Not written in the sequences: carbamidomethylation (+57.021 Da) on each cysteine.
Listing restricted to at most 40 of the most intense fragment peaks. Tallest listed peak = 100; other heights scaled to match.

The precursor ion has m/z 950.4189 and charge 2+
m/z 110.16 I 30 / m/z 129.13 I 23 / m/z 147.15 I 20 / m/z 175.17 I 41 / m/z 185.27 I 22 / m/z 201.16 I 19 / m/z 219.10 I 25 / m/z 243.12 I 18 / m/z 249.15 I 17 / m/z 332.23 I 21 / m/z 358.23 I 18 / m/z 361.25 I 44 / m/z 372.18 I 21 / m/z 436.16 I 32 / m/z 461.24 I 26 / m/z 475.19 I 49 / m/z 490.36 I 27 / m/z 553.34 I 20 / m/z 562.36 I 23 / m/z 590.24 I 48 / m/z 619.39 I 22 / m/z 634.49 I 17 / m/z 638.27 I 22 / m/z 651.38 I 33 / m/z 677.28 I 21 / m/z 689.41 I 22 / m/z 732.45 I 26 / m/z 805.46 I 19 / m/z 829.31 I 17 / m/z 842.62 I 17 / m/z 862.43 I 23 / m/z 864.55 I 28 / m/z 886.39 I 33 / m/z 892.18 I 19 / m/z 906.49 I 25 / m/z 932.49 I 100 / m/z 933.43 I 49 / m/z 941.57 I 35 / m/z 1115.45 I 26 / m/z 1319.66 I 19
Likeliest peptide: ISNEHGFYFQSDNGER 0.99
Modifications: none
Chemical formula: C82H114N24O29
Calculated mass: 1898.8184 Da
Intensity explained: 38%
Ions assigned: {"y1": 175.17, "y3": 361.25, "y4": 475.19, "y5": 590.24, "y6": 677.28, "y7": 805.46, "y9": 1115.45, "y11": 1319.66, "b2": 201.16, "b6": 638.27, "y11-H2O^2+": 651.38, "a5": 553.34, "prec-H2O^2+": 941.57, "imm. H": 110.16}

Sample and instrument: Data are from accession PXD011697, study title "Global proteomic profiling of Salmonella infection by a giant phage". The sample originates from Salmonella phage SPN3US. Recorded for this sample: material: cells; medium: M9CA medium with glucose. The peptides come from proteins digested with trypsin. MS used: Orbitrap Fusion Lumos. MS2 resolution: low (0.5 m/z tolerance).